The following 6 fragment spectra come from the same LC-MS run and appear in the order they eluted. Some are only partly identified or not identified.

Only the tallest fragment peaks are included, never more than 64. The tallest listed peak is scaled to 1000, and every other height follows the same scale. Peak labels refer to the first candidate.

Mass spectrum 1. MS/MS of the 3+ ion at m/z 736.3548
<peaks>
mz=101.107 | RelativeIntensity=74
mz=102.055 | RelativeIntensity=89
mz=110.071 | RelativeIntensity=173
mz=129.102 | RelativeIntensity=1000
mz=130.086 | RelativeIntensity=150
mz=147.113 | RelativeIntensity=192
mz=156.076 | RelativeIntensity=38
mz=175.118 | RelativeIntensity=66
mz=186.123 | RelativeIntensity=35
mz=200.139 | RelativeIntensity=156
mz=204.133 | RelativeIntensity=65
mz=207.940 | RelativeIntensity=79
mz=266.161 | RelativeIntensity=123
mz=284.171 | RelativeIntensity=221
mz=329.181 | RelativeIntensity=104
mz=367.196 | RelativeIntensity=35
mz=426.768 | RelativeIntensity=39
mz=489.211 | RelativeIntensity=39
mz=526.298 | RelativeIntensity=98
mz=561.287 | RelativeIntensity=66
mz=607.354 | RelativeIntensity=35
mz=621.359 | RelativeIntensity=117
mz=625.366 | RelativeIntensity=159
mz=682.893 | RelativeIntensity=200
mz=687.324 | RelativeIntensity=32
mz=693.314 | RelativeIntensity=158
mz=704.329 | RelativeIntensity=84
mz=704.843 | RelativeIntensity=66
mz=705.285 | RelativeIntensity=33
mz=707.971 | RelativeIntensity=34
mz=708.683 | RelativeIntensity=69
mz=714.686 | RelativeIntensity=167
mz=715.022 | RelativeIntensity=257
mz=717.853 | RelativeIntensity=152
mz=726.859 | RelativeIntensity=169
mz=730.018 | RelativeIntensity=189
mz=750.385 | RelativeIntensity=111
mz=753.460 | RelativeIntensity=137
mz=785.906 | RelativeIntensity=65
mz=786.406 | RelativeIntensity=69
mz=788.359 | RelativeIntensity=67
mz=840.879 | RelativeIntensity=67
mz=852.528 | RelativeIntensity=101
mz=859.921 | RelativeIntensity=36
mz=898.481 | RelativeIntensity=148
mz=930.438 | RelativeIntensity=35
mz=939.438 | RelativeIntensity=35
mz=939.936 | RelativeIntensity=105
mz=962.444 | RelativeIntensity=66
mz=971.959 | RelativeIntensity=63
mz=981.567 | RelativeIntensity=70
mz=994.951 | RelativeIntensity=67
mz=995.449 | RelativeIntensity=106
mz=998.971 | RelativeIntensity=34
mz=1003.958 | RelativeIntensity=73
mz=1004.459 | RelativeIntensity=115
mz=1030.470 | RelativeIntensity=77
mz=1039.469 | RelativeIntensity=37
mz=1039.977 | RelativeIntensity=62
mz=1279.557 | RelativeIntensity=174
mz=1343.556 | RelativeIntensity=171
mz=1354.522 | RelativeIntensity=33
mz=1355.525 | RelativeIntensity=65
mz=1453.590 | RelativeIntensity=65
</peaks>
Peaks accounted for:
* 147.113 = y1
* 284.171 = y2
* 526.298 = y4
* 625.366 = y5
* 753.460 = y6
* 852.528 = y7
* 426.768 = y7(2+)
* 981.567 = y8
* 750.385 = y14(2+)
* 785.906 = y15(2+)
* 939.438 = y17(2+)
* 1003.958 = y18(2+)
* 200.139 = b2
* 329.181 = b3
* 489.211 = b4
* 1354.522 = b13
* 1453.590 = b14
* 840.879 = b16(2+)
* 1030.470 = b19(2+)
* 129.102 = y1-H2O
* 130.086 = y1-NH3
* 266.161 = y2-H2O
* 607.354 = y5-H2O
* 930.438 = y17-H2O(2+)
* 971.959 = y18-CH4SO(2+)
* 994.951 = y18-H2O(2+)
* 995.449 = y18-NH3(2+)
* 714.686 = precursor-CH4SO(3+)
* 730.018 = precursor-H2O(3+)
* 101.107 = Imm-K
* 102.055 = Imm-E
* 110.071 = Imm-H
* 715.022 = precursor-CH4SO(3+) 13C
* 786.406 = y15(2+) 13C
* 939.936 = y17(2+) 13C
* 1004.459 = y18(2+) 13C
* 1355.525 = b13 13C
Proposed peptides: {"AKEC(+57.02)M(+15.99)AGTSGSEEVKVLEHK picked at isotope +1": "99%"}
Modifications: carbamidomethylation on C4 and oxidation on M5; Formula: C90H152N26O34S2; Protein: Kinectin (KTN1, Q86UP2)

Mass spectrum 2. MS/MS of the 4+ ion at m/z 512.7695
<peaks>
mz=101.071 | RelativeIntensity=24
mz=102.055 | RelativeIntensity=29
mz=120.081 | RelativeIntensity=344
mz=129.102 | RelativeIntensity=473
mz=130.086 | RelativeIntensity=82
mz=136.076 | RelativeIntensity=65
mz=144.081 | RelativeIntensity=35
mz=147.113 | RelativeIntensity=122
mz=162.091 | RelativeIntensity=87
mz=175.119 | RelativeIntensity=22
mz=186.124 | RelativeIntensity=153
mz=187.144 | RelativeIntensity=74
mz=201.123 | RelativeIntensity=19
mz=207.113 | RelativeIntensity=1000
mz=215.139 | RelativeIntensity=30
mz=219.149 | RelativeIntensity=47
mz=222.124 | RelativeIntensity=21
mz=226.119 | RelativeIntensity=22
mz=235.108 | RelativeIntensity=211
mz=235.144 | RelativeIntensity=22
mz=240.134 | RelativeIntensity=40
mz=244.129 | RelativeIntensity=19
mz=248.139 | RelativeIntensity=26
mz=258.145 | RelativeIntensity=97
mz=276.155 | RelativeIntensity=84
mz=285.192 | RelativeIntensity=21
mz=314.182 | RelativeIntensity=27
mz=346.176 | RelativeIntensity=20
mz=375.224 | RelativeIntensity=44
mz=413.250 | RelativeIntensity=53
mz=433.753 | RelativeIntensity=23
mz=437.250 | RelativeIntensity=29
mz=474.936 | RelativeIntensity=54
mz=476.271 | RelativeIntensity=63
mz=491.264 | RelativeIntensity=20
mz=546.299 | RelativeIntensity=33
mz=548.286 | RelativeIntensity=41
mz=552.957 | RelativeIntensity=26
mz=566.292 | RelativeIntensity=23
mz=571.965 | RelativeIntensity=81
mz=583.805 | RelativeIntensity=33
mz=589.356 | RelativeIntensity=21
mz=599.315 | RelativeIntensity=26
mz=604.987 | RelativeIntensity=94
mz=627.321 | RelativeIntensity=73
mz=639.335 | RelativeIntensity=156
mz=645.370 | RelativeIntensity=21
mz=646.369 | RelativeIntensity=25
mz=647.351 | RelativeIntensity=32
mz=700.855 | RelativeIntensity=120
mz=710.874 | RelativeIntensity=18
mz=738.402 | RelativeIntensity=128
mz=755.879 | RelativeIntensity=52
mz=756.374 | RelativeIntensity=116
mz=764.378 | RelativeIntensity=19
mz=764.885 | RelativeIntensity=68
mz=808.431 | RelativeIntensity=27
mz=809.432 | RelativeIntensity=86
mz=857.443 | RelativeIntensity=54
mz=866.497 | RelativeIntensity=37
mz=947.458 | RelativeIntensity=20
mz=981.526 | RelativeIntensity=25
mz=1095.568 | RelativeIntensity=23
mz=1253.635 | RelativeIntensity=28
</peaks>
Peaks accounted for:
* 147.113 = y1
* 276.155 = y2
* 375.224 = y3
* 476.271 = y4
* 639.335 = y5
* 738.402 = y6
* 866.497 = y7
* 433.753 = y7(2+)
* 981.526 = y8
* 491.264 = y8(2+)
* 1095.568 = y9
* 548.286 = y9(2+)
* 583.805 = y10(2+)
* 1253.635 = y11
* 627.321 = y11(2+)
* 700.855 = y12(2+)
* 764.885 = y13(2+)
* 552.957 = y14(3+)
* 857.443 = y15(2+)
* 571.965 = y15(3+)
* 604.987 = y16(3+)
* 235.108 = b2
* 647.351 = b6
* 129.102 = y1-H2O
* 130.086 = y1-NH3
* 258.145 = y2-H2O
* 755.879 = y13-H2O(2+)
* 756.374 = y13-NH3(2+)
* 207.113 = a2
* 186.124 = int. GK
* 201.123 = int. TV
* 244.129 = int. DK
* 285.192 = int. VGK
* 314.182 = int. GKQ
* 413.250 = int. VGKQ
* 101.071 = Imm-Q
* 102.055 = Imm-E
* 120.081 = Imm-F
* 136.076 = Imm-Y
Proposed peptides: {"SFVGKQFSANDKVYTVEK picked at isotope +1": "99%"}
Modifications: none; Formula: C93H143N23O29; Protein: Phosphoglucomutase-1 (PGM1, P36871)

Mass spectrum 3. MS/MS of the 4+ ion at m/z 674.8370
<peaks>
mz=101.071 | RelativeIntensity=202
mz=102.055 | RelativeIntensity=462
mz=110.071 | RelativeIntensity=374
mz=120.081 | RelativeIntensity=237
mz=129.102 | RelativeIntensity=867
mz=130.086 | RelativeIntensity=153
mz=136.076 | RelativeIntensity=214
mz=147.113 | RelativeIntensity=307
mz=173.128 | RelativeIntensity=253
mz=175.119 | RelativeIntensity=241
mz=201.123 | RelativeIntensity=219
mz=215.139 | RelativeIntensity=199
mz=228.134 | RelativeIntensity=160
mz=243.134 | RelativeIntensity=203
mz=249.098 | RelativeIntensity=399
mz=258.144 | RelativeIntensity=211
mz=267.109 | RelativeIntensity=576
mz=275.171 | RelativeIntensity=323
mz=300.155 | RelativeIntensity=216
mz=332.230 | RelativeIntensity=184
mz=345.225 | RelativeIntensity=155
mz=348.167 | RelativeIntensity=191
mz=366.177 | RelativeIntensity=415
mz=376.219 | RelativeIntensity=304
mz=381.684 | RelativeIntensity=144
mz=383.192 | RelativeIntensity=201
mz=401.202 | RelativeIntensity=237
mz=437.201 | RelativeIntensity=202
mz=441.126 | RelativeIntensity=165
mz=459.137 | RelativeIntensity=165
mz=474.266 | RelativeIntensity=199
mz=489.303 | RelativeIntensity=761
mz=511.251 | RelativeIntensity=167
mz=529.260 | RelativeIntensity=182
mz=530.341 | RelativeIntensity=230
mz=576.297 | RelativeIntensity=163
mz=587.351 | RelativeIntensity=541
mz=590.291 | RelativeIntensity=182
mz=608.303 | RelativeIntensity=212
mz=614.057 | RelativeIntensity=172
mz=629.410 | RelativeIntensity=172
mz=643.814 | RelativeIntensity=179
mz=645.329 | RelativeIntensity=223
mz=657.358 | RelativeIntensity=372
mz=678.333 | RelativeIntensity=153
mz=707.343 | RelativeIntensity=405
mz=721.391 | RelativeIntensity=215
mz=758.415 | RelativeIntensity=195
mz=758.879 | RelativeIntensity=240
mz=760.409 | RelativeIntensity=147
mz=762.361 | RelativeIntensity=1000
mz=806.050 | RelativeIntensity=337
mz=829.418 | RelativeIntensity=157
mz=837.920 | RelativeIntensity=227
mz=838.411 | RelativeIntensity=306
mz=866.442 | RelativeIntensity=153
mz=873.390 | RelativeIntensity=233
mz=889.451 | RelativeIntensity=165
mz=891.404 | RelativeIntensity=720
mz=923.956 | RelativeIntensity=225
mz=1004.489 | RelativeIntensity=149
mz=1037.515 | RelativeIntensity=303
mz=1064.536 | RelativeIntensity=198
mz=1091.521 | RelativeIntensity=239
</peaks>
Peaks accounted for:
* 147.113 = y1
* 332.230 = y3
* 576.297 = y5
* 762.361 = y7
* 381.684 = y7(2+)
* 891.404 = y8
* 1004.489 = y9
* 1091.521 = y10
* 758.879 = y15(2+)
* 866.442 = y17(2+)
* 923.956 = y18(2+)
* 267.109 = b2
* 366.177 = b3
* 608.303 = b5
* 721.391 = b6
* 129.102 = y1-H2O
* 130.086 = y1-NH3
* 873.390 = y8-H2O
* 437.201 = y8-H2O(2+)
* 249.098 = b2-H2O
* 348.167 = b3-H2O
* 590.291 = b5-H2O
* 837.920 = b16-H2O(2+)
* 838.411 = b16-NH3(2+)
* 102.055 = a1
* 173.128 = int. SL-CO
* 201.123 = int. SL
* 215.139 = int. LE-CO
* 243.134 = int. LE
* 300.155 = int. LEG
* 401.202 = int. ASLE
* 110.071 = Imm-H
Proposed peptides: {"EHVLELEN(+0.98)SKGPSLASLEGEEDKGK": "98%"}
Modifications: deamidation on N8; Formula: C114H186N30O45; Protein: A-kinase anchor protein 1, mitochondrial (AKAP1, Q92667)

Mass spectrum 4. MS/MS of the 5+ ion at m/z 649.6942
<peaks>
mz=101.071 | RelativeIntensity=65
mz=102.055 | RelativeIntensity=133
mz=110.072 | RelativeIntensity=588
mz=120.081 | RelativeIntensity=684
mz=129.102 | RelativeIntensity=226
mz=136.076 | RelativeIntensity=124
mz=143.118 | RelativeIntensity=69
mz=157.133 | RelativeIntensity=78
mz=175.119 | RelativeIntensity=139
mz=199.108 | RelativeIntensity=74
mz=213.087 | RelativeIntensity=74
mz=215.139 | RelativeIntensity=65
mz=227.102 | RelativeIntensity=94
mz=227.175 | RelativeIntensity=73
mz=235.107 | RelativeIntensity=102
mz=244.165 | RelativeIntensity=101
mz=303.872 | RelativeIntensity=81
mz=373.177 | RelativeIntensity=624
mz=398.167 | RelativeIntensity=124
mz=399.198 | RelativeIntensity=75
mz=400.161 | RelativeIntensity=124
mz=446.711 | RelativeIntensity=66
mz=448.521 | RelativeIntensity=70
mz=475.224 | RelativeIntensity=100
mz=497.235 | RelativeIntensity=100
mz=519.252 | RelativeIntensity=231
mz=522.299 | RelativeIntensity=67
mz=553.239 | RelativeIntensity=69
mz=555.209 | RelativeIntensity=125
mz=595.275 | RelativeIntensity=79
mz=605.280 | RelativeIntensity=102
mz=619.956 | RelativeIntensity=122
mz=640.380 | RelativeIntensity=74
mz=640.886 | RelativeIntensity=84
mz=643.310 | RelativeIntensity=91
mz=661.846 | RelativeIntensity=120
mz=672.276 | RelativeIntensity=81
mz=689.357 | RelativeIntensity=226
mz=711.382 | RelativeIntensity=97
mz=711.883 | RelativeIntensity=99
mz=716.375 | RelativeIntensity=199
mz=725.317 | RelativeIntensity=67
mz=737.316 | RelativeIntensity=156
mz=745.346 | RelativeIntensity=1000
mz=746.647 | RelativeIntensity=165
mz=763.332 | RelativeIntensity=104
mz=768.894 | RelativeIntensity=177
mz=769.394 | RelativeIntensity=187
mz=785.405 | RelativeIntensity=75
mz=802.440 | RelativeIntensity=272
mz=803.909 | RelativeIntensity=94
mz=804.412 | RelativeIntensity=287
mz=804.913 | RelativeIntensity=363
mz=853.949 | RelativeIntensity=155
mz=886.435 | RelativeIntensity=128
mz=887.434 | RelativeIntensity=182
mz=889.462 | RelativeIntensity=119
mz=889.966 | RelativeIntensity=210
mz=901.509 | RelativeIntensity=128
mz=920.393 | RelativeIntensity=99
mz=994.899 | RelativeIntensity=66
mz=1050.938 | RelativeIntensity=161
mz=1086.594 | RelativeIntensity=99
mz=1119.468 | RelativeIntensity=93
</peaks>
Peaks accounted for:
* 175.119 = y1
* 519.252 = y4
* 745.346 = y6
* 373.177 = y6(2+)
* 446.711 = y7(2+)
* 619.956 = y15(3+)
* 400.161 = b3
* 555.209 = b8(2+)
* 1050.938 = b16(2+)
* 1119.468 = b17(2+)
* 746.647 = b17(3+)
* 235.107 = a2
* 199.108 = int. PE-CO
* 227.102 = int. PE
* 102.055 = Imm-E
* 110.072 = Imm-H
* 120.081 = Imm-F
* 136.076 = Imm-Y
Proposed peptides: {"DFHFYHM(+15.99)DLYDSEDRLHLFPEENTR picked at isotope +2": "85%"}
Modifications: oxidation on M7; Formula: C145H200N38O46S; Protein: Fibronectin type III and SPRY domain-containing protein 2 (FSD2, A1L4K1)

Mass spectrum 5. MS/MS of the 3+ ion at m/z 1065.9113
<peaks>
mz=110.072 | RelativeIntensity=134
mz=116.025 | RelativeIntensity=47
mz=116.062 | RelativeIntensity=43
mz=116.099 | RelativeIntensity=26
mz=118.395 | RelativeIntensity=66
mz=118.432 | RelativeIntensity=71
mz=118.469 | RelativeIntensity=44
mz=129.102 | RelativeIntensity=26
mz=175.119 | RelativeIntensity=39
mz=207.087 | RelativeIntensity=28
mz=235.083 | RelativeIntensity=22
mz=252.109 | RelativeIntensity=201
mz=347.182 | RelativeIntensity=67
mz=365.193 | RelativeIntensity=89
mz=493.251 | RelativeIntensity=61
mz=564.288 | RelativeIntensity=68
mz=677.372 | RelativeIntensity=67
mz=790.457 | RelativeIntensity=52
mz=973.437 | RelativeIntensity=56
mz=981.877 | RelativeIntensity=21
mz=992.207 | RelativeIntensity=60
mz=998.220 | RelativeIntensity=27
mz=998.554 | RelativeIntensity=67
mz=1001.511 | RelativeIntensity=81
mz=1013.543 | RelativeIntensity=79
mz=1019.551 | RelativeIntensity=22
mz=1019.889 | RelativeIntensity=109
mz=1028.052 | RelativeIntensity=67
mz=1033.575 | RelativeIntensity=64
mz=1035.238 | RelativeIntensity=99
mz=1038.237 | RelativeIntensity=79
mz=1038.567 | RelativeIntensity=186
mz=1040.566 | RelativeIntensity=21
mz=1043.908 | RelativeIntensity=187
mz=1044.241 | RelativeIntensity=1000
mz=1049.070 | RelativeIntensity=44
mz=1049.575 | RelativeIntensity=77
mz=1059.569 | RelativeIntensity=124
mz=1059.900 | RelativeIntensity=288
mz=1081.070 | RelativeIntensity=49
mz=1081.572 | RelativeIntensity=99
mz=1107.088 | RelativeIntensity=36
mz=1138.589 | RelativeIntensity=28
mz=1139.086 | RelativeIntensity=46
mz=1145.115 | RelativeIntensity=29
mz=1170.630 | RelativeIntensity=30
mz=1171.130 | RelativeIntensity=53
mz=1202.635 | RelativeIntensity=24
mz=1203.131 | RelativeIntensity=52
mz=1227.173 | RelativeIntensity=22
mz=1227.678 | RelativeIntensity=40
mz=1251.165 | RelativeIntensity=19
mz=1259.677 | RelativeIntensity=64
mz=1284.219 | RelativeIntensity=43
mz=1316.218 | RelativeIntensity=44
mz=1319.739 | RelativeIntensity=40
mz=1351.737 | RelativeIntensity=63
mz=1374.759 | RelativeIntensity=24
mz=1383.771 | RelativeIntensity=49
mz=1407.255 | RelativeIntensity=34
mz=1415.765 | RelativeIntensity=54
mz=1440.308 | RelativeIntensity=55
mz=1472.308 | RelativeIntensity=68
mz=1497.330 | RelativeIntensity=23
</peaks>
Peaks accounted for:
* 175.119 = y1
* 1081.070 = y18(2+)
* 1138.589 = y19(2+)
* 1202.635 = y20(2+)
* 1019.551 = y26(3+)
* 252.109 = b2
* 365.193 = b3
* 493.251 = b4
* 564.288 = b5
* 677.372 = b6
* 790.457 = b7
* 1033.575 = b9
* 1049.070 = y18-CH4SO(2+)
* 1170.630 = y20-CH4SO(2+)
* 235.083 = b2-NH3
* 347.182 = b3-H2O
* 1043.908 = precursor-CH4SO(3+)
* 1059.569 = precursor-NH3(3+)
* 110.072 = Imm-H
* 1019.889 = y26(3+) 13C
* 1044.241 = precursor-CH4SO(3+) 13C
* 1049.575 = y18-CH4SO(2+) 13C
* 1059.900 = precursor-NH3(3+) 13C
* 1081.572 = y18(2+) 13C
* 1139.086 = y19(2+) 13C
* 1171.130 = y20-CH4SO(2+) 13C
* 1203.131 = y20(2+) 13C
Proposed peptides: {"HNIQALLKDSIVQLC(+57.02)TARPERPM(+15.99)AFLR picked at isotope +2": "80%", "HNIQALLKDSIVQLC(+57.02)TARP(+15.99)ERPMAFLR picked at isotope +2": "5%"}
Protein: cAMP-dependent protein kinase type I-alpha regulatory subunit (PRKAR1A, P10644)

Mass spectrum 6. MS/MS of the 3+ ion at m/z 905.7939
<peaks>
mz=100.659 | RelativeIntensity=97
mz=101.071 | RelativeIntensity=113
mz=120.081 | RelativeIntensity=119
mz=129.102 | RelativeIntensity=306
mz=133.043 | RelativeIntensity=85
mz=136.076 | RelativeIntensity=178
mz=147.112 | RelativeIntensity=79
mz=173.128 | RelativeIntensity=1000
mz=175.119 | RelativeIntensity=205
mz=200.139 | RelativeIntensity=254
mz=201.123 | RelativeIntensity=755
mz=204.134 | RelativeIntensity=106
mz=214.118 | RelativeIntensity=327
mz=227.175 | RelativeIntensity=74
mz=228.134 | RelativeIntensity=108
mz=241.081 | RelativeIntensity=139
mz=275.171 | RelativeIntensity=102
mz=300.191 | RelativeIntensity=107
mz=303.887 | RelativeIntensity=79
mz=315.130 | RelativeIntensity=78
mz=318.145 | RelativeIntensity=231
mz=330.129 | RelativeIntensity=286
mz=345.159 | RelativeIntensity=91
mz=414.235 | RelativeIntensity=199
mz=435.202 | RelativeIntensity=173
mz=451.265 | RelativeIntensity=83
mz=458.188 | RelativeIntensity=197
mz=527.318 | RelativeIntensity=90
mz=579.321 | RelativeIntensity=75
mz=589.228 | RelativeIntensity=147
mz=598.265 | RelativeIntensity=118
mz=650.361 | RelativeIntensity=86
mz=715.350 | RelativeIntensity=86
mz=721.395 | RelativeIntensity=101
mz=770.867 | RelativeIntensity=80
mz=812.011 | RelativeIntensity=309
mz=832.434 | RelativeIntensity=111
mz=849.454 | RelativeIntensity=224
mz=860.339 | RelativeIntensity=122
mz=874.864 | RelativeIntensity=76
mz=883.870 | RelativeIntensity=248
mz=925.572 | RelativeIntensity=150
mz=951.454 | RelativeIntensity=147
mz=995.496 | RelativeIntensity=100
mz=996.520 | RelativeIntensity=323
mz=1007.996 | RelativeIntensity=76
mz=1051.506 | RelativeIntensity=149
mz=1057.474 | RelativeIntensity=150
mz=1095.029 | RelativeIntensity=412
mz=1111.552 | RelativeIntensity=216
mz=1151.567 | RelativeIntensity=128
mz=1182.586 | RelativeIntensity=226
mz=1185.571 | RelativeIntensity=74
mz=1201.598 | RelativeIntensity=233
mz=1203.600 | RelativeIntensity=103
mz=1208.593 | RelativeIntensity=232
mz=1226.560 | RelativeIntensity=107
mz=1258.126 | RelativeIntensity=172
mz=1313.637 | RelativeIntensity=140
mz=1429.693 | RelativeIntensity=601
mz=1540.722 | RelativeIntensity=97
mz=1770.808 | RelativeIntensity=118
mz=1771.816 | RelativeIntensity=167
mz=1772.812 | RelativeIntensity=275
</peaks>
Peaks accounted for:
* 147.112 = y1
* 204.134 = y2
* 275.171 = y3
* 435.202 = y4
* 598.265 = y5
* 1057.474 = y9
* 1185.571 = y10
* 1429.693 = y12
* 715.350 = y12(2+)
* 951.454 = y16(2+)
* 1007.996 = y17(2+)
* 1051.506 = y18(2+)
* 1095.029 = y19(2+)
* 1151.567 = y20(2+)
* 1208.593 = y21(2+)
* 1258.126 = y22(2+)
* 201.123 = b2
* 300.191 = b3
* 414.235 = b4
* 527.318 = b5
* 129.102 = y1-H2O
* 1540.722 = y13-NH3
* 770.867 = y13-NH3(2+)
* 849.454 = b16-H2O(2+)
* 173.128 = a2
* 200.139 = int. NI-CO
* 214.118 = int. VN
* 228.134 = int. NI
* 345.159 = int. LC(+57.02)A
* 101.071 = Imm-Q
* 120.081 = Imm-F
* 133.043 = Imm-C(cam)
* 136.076 = Imm-Y
Proposed peptides: {"TVVNISSLC(+57.02)ALQPFKGW(+31.99)ALYC(+57.02)AGK": "85%"}
Modifications: carbamidomethylation on C9, dioxidation on W17 and carbamidomethylation on C21; Formula: C122H191N31O35S2; Protein: Sepiapterin reductase (SPR, P35270)

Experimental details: The sample was obtained from Homo sapiens. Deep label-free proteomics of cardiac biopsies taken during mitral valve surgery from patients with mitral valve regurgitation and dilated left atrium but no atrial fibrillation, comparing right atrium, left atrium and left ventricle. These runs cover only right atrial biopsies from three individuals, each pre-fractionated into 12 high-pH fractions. Digestion was done with trypsin. Measured on Q Exactive (HCD).